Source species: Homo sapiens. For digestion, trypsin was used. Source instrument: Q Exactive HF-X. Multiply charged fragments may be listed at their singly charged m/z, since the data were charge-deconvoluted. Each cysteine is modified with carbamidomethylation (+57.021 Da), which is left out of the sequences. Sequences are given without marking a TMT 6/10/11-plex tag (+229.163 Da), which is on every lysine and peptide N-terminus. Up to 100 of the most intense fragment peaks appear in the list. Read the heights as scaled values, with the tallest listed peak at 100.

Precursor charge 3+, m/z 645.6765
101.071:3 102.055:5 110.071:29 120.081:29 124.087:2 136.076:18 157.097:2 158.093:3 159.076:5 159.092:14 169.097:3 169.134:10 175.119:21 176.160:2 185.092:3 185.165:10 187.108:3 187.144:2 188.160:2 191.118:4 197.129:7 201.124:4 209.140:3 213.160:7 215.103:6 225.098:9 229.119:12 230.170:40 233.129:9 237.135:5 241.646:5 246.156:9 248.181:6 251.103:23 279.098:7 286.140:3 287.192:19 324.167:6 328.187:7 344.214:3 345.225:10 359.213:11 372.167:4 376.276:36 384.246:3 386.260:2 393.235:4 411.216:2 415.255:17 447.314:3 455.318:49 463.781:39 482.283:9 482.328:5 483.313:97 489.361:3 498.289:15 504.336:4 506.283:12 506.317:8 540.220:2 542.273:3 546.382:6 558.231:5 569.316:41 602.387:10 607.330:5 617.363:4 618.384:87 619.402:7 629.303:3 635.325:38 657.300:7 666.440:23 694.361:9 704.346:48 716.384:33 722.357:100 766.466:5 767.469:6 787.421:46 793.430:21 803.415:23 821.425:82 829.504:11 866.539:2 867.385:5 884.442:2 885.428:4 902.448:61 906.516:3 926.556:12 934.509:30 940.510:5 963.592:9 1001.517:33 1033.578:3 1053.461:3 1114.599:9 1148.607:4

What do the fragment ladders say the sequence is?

Precursor neutral mass is 1934.008 Da (m/z 645.6765, charge state 3+).

The y series is read from the C-terminus and starts from water plus a proton (19.018):
y1 175.119: +156.101 = R
y2 246.156: +71.037 = A
y3 345.225: +99.069 = V
y4 482.283: +137.058 = H
y5 569.316: +87.033 = S
y6 716.384: +147.068 = F
y7 787.421: +71.037 = A
y8 902.448: +115.027 = D
y9 1001.517: +99.069 = V
y10 1114.599: +113.082 = L/I
Last y ion to MH+: 820.42 = a gap, not read here

The b series is read from the N-terminus and starts from a proton (1.007):
b1 359.213: +358.206 = E with the terminal +229.16
b2 506.283: +147.070 = F
b3 635.325: +129.042 = E
b4 722.357: +87.032 = S
b5 821.425: +99.068 = V
b6 934.509: +113.084 = L/I
b7 1033.578: +99.069 = V
b8 1148.607: +115.029 = D

The peptide assignment is EFESVLVDAFSHVAR, for which the calculated mass is 1934.010 Da. These steps cannot tell L from I.

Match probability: 0.99
Peak assignments:
b4: 722.357
b5: 821.425
y8: 902.448
b4-H2O: 704.346
y7: 787.421
y5: 569.316
cleaved tag: 230.170
b3: 635.325
y9: 1001.517
y6: 716.384
b6: 934.509
imm(H): 110.071
imm(F): 120.081
b5-H2O: 803.415
a5: 793.430
y1: 175.119
b2: 506.283
b1: 359.213
y3: 345.225
internal-VL-CO: 185.165
y4: 482.283
internal-SH: 225.098
a4: 694.361
y2: 246.156
y10: 1114.599
internal-LVD: 328.187
internal-VL: 213.160
internal-SHV: 324.167
internal-VD: 215.103
imm(E): 102.055
y4^2: 241.646
internal-HV: 237.135
b8: 1148.607
y8-NH3: 885.428
internal-FSH: 372.167
internal-HV-CO: 209.140
internal-VDA: 286.140
a6: 906.516
internal-SV: 187.108
y1-NH3: 158.093
b7: 1033.578
internal-SV-H2O: 169.097
y8-H2O: 884.442